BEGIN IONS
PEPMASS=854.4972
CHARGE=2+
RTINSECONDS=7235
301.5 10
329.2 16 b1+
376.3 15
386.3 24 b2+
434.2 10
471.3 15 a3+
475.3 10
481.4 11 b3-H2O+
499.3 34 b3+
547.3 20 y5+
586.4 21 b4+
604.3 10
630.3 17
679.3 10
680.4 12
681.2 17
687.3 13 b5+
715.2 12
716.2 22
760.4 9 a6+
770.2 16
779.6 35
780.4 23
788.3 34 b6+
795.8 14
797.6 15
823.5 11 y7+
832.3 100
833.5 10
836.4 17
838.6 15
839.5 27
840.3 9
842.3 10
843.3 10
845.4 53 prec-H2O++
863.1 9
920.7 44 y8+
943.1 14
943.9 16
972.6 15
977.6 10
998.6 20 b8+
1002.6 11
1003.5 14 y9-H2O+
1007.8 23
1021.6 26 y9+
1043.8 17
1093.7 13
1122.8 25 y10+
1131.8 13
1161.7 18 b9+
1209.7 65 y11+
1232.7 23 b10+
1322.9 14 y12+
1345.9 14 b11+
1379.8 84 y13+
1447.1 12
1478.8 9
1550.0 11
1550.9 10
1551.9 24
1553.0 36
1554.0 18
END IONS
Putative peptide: [+229.1629]-VGLSTTPLYALTSR [99%]
Mods: a TMT 6/10/11-plex tag on the N-terminus
Molecular formula: C74[13C]4H131N18[15N]O23
Precursor error: +1.7 ppm
Bond coverage: 11 of 13
Protein: Uncharacterized protein (PAPYR_5712, A0ABQ8UGY1)
Order not fixed by the main ion series: T12-R14

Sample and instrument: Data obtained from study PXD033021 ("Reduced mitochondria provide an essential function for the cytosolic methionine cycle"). The sample was taken from Paratrimastix pyriformis. Experimental condition: material: cells; tmt channels: differential centrifugation subcellular fractions (LOPIT). The proteins were cleaved with trypsin. Instrument used: Orbitrap Fusion. Fragmentation used: CID. Fragments were measured at unit resolution, so match them within 0.5 m/z.